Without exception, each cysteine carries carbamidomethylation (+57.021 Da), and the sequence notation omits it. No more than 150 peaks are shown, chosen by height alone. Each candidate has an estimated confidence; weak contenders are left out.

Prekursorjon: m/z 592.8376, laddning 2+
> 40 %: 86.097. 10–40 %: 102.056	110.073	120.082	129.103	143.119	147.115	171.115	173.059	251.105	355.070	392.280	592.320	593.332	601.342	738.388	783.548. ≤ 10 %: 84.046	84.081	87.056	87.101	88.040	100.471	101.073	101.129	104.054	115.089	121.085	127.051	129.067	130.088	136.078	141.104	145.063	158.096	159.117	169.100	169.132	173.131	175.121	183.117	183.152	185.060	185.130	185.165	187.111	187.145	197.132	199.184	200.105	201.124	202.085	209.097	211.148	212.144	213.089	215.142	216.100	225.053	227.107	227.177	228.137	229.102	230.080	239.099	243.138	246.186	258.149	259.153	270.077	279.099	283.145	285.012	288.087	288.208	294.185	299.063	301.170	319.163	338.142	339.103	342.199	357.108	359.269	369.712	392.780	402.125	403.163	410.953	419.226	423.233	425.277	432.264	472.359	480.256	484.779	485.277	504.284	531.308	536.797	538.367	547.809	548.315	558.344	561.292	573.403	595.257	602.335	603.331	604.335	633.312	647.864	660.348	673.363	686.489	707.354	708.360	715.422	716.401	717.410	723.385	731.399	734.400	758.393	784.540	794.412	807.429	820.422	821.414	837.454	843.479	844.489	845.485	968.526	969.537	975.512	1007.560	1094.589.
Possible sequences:
1) GDDNPLTLIVK (confidence 0.95)
PTMs: none
Molecular formula: C52H89N13O18
Calculated monoisotopic mass: 1183.6449 Da
Error: +13.3 ppm
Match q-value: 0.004
Protein: Integrin alpha-V (ITGAV, P06756)
Residues: 650-660
Identified fragments:
y1 +K: 147.115
y2 +V: 246.186
y3 +I: 359.269
y4 +L: 472.359
y5 +T: 573.403
y6 +L: 686.489
y7 +P: 783.548
y7++: 392.280
b2 +GD: 173.059
b3 +D: 288.087
b4 +N: 402.125
y1-H2O: 129.103
y1-NH3: 130.088
b3-H2O: 270.077
a2: 145.063
internal-PLTLI: 538.367
Imm-K-NH3: 84.081
Imm-L/I: 86.097
Imm-N: 87.056
Imm-D: 88.040
Imm-L/I 13C: 87.101
y7++ 13C: 392.780

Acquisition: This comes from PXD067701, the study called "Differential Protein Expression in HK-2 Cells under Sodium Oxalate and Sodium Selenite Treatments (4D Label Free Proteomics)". The sample was sourced from Homo sapiens. Recorded for this sample: strain: HK-2; material: cells; treatment: sodium oxalate. Proteins were cut into peptides with trypsin. Fragmentation by HCD; spectra measured on Q Exactive.